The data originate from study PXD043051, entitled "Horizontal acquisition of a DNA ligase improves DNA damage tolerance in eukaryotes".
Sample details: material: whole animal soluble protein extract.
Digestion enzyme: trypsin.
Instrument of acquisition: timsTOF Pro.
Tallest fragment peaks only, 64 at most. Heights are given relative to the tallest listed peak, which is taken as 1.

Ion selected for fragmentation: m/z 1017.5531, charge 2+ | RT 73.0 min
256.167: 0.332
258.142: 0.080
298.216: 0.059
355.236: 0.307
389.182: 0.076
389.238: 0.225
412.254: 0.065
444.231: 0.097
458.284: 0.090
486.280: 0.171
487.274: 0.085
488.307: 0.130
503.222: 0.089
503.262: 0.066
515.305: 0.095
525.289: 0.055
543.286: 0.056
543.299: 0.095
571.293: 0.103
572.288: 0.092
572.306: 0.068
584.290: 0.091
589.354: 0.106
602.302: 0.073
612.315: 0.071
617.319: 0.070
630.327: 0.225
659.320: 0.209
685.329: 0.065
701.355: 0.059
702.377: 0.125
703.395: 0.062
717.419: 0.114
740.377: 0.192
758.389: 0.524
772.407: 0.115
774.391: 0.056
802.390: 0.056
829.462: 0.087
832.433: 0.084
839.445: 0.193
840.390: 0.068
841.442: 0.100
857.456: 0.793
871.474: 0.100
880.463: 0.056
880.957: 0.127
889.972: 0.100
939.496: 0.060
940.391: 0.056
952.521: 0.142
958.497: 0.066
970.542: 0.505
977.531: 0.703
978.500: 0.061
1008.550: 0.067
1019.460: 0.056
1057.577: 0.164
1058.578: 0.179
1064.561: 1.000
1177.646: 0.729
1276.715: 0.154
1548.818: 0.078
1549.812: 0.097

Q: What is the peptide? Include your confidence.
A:
#1 GVVVMGSQVLSPYQTVIEK, 99%

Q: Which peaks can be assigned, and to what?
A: 389.238: y3 | 488.307: y4 | 589.354: y5 | 717.419: y6 | 880.463: y7 | 977.531: y8 | 1064.561: y9 | 1177.646: y10 | 1276.715: y11 | 1548.818: y14 | 889.972: y16(2+) | 939.496: y17(2+) | 256.167: b3 | 355.236: b4 | 486.280: b5 | 543.299: b6 | 630.327: b7 | 758.389: b8 | 857.456: b9 | 970.542: b10 | 1057.577: b11 | 258.142: y2-H2O | 880.957: y16-H2O(2+) | 525.289: b6-H2O | 612.315: b7-H2O | 740.377: b8-H2O | 839.445: b9-H2O | 952.521: b10-H2O | 515.305: a6 | 829.462: a9 | 1008.550: precursor-H2O(2+) | 389.182: internal PYQ | 702.377: internal PYQTVI | 1058.578: b11+i | 1549.812: y14+i